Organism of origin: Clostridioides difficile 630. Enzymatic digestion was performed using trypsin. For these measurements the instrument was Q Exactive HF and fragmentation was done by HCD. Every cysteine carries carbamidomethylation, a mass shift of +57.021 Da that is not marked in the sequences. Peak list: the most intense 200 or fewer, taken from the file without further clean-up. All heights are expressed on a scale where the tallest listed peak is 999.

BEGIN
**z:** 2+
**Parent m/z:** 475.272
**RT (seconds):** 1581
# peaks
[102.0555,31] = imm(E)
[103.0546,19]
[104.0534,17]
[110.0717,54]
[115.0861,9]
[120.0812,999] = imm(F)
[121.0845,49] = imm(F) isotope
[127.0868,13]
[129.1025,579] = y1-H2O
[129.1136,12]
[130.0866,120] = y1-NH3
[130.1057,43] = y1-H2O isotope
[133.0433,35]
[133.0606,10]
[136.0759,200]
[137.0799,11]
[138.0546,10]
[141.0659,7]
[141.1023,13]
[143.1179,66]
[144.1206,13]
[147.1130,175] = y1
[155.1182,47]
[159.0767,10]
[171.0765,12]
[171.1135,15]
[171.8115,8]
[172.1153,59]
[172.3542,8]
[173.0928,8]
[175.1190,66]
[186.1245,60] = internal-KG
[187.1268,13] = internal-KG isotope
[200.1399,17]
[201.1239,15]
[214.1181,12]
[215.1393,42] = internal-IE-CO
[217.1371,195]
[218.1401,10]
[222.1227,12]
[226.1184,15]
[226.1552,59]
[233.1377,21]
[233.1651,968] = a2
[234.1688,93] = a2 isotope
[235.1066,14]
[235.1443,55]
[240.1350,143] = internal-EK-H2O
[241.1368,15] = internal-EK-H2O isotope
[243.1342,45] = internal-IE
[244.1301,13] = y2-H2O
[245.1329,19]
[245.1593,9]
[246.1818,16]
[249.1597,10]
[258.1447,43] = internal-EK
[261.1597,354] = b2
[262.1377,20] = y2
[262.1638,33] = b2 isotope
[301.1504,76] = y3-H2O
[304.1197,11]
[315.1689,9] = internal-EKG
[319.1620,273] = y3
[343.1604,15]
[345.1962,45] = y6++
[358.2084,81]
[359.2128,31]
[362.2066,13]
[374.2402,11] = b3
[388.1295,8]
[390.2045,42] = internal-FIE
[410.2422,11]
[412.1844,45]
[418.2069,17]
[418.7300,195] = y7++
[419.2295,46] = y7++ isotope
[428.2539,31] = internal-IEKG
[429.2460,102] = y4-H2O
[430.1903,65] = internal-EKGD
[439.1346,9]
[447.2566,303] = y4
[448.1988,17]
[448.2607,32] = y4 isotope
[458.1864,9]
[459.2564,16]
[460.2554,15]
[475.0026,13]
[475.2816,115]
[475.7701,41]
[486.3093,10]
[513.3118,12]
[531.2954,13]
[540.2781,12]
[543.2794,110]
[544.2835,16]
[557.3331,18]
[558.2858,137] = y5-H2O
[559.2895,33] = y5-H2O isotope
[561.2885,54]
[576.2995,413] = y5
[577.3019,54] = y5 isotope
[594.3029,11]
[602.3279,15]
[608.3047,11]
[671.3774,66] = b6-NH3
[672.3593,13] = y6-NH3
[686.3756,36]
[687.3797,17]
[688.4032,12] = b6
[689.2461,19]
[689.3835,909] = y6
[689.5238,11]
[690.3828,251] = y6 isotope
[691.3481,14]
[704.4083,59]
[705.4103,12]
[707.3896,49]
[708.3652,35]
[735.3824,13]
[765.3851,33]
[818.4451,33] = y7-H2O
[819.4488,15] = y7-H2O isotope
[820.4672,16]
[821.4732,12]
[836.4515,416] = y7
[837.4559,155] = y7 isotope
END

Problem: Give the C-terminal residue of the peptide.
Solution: Residue: lysine (K).

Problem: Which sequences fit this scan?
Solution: LFIEKGDK (secure)

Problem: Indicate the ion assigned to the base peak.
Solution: m/z 120.0812 is labelled imm(F), which refers to the immonium ion of phenylalanine.

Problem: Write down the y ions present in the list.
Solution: y1, y2, y3, y4, y5, y6 and y7.

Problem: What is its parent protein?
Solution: Pyridoxal phosphate-dependent transferase (CD630_25020, Q182I8), residues 101 to 108.

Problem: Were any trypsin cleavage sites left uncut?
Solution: The peptide has 1, after K5.